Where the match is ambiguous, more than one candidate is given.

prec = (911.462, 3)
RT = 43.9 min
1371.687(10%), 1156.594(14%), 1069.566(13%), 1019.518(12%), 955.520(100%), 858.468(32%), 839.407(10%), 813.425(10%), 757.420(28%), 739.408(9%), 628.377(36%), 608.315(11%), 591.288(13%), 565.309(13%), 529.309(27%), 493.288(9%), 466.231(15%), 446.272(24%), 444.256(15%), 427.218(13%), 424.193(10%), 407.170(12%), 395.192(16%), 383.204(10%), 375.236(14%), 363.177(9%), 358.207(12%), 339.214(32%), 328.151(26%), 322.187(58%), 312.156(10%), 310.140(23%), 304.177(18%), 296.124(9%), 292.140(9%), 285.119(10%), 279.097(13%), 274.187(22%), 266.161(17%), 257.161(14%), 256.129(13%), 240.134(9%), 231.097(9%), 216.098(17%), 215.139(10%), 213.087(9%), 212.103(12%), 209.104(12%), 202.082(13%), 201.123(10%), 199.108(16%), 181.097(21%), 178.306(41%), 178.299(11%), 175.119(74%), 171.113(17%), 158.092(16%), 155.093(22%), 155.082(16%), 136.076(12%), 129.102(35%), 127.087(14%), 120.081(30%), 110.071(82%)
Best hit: LAHK(carb)DFTATGVITNSNPTEVM(ox)ATVR 30%
Peaks accounted for:
1371.687(10%) y13-CH4SO, 1156.594(14%) y11-CH4SO, 1069.566(13%) y10-CH4SO, 1019.518(12%) y9, 955.520(100%) y9-CH4SO, 858.468(32%) y8-CH4SO, 839.407(10%) b7-NH3, 813.425(10%) ?, 757.420(28%) y7-CH4SO, 739.408(9%) ?, 628.377(36%) y6-CH4SO, 608.315(11%) b5, 591.288(13%) b5-NH3, 565.309(13%) ?, 529.309(27%) y5-CH4SO, 493.288(9%) b4, 466.231(15%) ?, 446.272(24%) y4, 444.256(15%) ?, 427.218(13%) internal PTEV, 424.193(10%) internal HK(carb)D, 407.170(12%) ?, 395.192(16%) ?, 383.204(10%) ?, 375.236(14%) y3, 363.177(9%) ?, 358.207(12%) y3-NH3, 339.214(32%) ?, 328.151(26%) internal PTE, 322.187(58%) b3, 312.156(10%) ?, 310.140(23%) internal PTE-H2O, 304.177(18%) b3-H2O, 296.124(9%) ?, 292.140(9%) ?, 285.119(10%) ?, 279.097(13%) ?, 274.187(22%) y2, 266.161(17%) ?, 257.161(14%) y2-NH3, 256.129(13%) ?, 240.134(9%) ?, 231.097(9%) ?, 216.098(17%) ?, 215.139(10%) ?, 213.087(9%) ?, 212.103(12%) ?, 209.104(12%) ?, 202.082(13%) ?, 201.123(10%) ?, 199.108(16%) ?, 181.097(21%) ?, 178.306(41%) ?, 178.299(11%) ?, 175.119(74%) y1, 171.113(17%) ?, 158.092(16%) y1-NH3, 155.093(22%) ?, 155.082(16%) ?, 136.076(12%) ?, 129.102(35%) ?, 127.087(14%) ?, 120.081(30%) immonium F, 110.071(82%) immonium H

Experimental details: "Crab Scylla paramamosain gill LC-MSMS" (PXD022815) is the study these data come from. The origin of the sample is Scylla paramamosain. Proteolysis: trypsin. The mass spectrometer used was Orbitrap Fusion Lumos, with HCD as the fragmentation method.